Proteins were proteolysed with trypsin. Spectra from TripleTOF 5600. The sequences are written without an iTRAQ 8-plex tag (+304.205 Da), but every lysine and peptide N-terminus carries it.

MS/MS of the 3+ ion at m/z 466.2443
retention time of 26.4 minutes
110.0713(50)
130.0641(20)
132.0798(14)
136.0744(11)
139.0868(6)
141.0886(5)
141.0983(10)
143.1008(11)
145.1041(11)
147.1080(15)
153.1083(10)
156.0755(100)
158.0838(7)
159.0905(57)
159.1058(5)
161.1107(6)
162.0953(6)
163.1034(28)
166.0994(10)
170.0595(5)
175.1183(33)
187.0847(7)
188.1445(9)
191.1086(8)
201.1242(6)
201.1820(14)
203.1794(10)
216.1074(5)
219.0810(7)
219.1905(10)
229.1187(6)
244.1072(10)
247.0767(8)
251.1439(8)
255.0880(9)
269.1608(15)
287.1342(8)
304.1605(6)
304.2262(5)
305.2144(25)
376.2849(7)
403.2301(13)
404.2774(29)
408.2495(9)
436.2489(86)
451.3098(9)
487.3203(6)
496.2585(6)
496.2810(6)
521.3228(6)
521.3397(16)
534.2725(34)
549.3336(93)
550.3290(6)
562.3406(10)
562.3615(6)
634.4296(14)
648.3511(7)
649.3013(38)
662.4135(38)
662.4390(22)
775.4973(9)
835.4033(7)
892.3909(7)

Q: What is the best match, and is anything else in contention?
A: VTGWDMVER
Estimated confidence: 99%

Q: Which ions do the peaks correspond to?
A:
immonium W 159.09
y5 649.30
y4 534.27
y1 175.12
b1 404.28
y3 403.23
b3 562.34
y2-NH3 287.13
a1 376.28
y7 892.39
y2 304.16
b2-H2O 487.32

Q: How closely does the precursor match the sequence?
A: Taking 466.2447 as the calculated m/z, the error equals -0.9 ppm.

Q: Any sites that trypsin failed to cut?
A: No.